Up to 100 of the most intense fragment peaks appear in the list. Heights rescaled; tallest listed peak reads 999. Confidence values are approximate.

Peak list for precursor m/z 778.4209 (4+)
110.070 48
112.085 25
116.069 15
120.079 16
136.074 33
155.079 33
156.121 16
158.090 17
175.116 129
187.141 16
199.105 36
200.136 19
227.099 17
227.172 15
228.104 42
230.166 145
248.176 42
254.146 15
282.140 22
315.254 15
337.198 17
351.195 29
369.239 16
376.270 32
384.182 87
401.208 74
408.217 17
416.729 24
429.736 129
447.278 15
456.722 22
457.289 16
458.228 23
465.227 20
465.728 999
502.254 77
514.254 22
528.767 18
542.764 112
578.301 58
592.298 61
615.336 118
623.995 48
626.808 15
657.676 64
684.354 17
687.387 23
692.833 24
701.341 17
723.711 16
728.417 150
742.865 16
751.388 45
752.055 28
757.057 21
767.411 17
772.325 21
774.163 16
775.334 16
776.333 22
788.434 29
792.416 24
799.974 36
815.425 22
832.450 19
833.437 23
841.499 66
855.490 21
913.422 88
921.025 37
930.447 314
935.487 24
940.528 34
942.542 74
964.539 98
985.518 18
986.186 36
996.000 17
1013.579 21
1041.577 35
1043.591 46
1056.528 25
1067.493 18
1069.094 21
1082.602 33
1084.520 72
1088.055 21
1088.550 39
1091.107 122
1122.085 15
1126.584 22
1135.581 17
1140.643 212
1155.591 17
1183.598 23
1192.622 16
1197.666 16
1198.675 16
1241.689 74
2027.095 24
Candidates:
* [TMT6plex]-RWEGGDPGVSNQK[TMT6plex]TPTTILLTPER (prob. 0.99)
Molecular formula: C131[13C]8H226N36[15N]2O42; Calculated monoisotopic mass: 3109.6926 Da; Precursor error: -12.2 ppm; Bond coverage: 19 of 23; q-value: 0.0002; Source protein: Heat shock 70 kDa protein 12A (Hspa12a, Q8K0U4); Position in protein: 86-109; Taxon: Mus musculus; Observed mass: 3109.654 Da
Peak annotations:
465.73,b_6++
930.45,b_6
1140.64,y_10
728.42,y_6
230.17,cleaved tag
175.12,y_1
1091.11,y_18++
615.34,y_5
542.76,b_8++
964.54,y_15++
913.42,b_6-NH3
384.18,y_3-NH3
502.25,y_4
1241.69,y_11
942.54,y_8
401.21,y_3
1084.52,b_8
841.50,y_7
657.68,b_14+++
592.30,b_9++
624.00,b_13+++
1043.59,y_9
921.03,y_14++
199.11,internal TP
799.97,y_12++
155.08,internal PG
1082.60,y_18-NH3++
351.20,b_3++
1056.53,a_8
112.09,immonium R-NH3
692.83,b_11++
935.49,b_13++
687.39,internal SNQK[TMT6plex]
1126.58,b_17-H2O++
456.72,b_6-H2O++
815.43,b_5
514.25,b_7++
855.49,y_13-NH3++
1067.49,b_8-NH3
1135.58,b_17++
408.22,b_5++
158.09,y_1-NH3
684.35,b_3-NH3
227.10,internal PE
774.16,parent-NH3++++
723.71,b_16+++
254.15,internal PGV
626.81,b_10-H2O++
227.17,internal IL

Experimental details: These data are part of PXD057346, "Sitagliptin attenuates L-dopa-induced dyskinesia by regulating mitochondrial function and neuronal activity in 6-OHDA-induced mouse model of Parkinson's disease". The sample comes from Mus musculus. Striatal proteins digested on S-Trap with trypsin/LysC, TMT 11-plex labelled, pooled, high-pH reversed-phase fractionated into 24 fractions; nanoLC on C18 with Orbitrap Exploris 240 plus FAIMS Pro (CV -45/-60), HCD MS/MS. Sample details: run type: fraction series; material: striatum; mixed conditions: vehicle + L-dopa and sitagliptin + L-dopa; fraction: fraction 09. Cleaved with trypsin. Instrument and fragmentation method: Orbitrap Exploris 240, HCD.